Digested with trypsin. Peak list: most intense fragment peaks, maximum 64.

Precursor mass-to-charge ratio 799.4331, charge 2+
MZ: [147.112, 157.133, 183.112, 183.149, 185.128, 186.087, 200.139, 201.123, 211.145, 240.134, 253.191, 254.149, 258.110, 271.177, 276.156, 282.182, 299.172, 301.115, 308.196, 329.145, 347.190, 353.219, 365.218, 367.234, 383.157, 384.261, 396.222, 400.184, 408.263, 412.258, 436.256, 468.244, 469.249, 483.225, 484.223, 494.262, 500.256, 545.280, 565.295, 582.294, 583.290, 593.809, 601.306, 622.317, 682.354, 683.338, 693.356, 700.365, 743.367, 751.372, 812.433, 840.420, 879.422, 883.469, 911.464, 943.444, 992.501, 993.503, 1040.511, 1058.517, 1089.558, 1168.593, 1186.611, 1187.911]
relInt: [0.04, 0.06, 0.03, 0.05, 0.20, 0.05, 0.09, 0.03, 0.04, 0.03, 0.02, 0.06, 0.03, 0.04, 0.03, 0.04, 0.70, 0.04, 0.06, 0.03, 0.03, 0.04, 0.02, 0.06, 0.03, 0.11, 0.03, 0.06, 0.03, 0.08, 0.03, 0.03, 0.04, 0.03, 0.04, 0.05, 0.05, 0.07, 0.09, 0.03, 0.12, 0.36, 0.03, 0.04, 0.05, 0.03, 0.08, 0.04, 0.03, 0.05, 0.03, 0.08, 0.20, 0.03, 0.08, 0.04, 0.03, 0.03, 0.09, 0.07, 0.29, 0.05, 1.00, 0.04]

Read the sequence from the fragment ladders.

With a charge of 2+, the precursor at m/z 799.4331 amounts to 1596.852 Da as a neutral molecule.

For the y series, read from the C-terminus and start from water plus a proton (19.018):
y1 147.112: +128.094 = K
y2 276.156: +129.044 = E
y3 347.190: +71.034 = A
y4 494.262: +147.072 = F
y5 622.317: +128.055 = Q
y6 751.372: +129.055 = E
y ion 879.422: +128.050 = a gap (could be Q, or A + G, in either order)
y ion 992.501: +113.079 = L/I
y ion 1089.558: +97.057 = P
y ion 1186.611: +97.053 = P
Gap between the last y ion and the whole peptide (MH+): 411.25 = residues not identified by this step

b ladder, starting at 1.007 for a proton, read from the N-terminus:
b2 185.128: +184.121 = a gap (could be A + L/I, in either order)
b3 299.172: +114.044 = N
b4 412.258: +113.086 = L/I

Result: [184.121 Da]NLPPL[128.050 Da]EQFAEK, incomplete where a mass is shown. L stands for leucine or isoleucine, which have the same mass.

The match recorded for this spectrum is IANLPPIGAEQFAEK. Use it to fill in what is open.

184.121 Da is IA, whose residues add up to 184.121.
128.050 Da is GA, whose residues add up to 128.059.
Total: 1596.851 Da calculated, 1596.852 Da from the precursor.

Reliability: 0.99
Ion assignments:
- y11, 1186.611
- b3, 299.172
- y11 2+, 593.809
- y10, 1089.558
- y8, 879.422
- b2, 185.128
- a4, 384.261
- int PPIGAE, 565.295
- b4, 412.258
- y10 2+, 545.280
- a2, 157.133
- int LPP, 308.196
- int LP-CO, 183.149
- y11-H2O, 1168.593
- y4, 494.262
- int AN, 186.087
- y6, 751.372
- int LP, 211.145
- y1, 147.112
- a3, 271.177
- y5, 622.317
- int PPIGA, 436.256
- y9 isotope, 993.503
- y9, 992.501
- int AEQ, 329.145
- int PIGAE, 468.244
- int ANLP, 396.222
- y3, 347.190
- int EQ, 258.110
- y2, 276.156
- int PPIG, 365.218